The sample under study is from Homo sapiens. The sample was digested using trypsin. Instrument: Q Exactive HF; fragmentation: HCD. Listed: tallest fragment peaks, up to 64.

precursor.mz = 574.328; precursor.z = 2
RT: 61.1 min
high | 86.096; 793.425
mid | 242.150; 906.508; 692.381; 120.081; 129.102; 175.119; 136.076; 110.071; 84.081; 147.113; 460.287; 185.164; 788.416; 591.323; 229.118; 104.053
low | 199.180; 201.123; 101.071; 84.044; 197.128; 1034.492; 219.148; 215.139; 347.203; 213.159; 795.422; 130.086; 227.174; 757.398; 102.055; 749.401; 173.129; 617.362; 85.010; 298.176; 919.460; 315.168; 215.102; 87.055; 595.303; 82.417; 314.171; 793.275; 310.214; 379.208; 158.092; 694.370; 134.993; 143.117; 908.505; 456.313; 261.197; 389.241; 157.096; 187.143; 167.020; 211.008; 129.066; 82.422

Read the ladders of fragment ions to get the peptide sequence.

Charge 2+ and m/z 574.328 put the neutral mass of the precursor at 1146.641 Da.

y series | from C-terminus | start H2O + H+ (19.018):
y1 175.119: +156.101 = R
y3 347.203: +172.084 = a gap that could be A + T
y4 460.287: +113.084 = L/I
y5 591.323: +131.036 = M
y6 692.381: +101.058 = T
y7 793.425: +101.044 = T
y8 906.508: +113.083 = L/I
MH+ exceeds the last y ion by 241.14, corresponding to a gap that could be L/I + Q

b ladder as read from the N-terminus, with a proton (1.007) as the base:
b 129.066: +128.059 = a gap that could be Q, or A + G
b 242.150: +113.084 = L/I

Partial sequence: {128.059}LLTTML{172.084}R. L = Leu or Ile.

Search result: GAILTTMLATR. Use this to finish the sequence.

The gap of 128.059 is GA, calculated 128.059.
The gap of 172.084 is AT, calculated 172.085.
Total: 1146.643 Da calculated, 1146.641 Da from the precursor.

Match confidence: 99%
Interpreted peaks: 86.096: immonium L/I; 793.425: y7; 242.150: b3; 906.508: y8; 692.381: y6; 175.119: y1; 460.287: y4; 591.323: y5; 104.053: immonium M; 199.180: int IL-CO; 101.071: a2; 197.128: int LT-H2O; 215.139: int LT; 347.203: y3; 227.174: int IL; 158.092: y1-NH3; 187.143: int LT-CO; 129.066: b2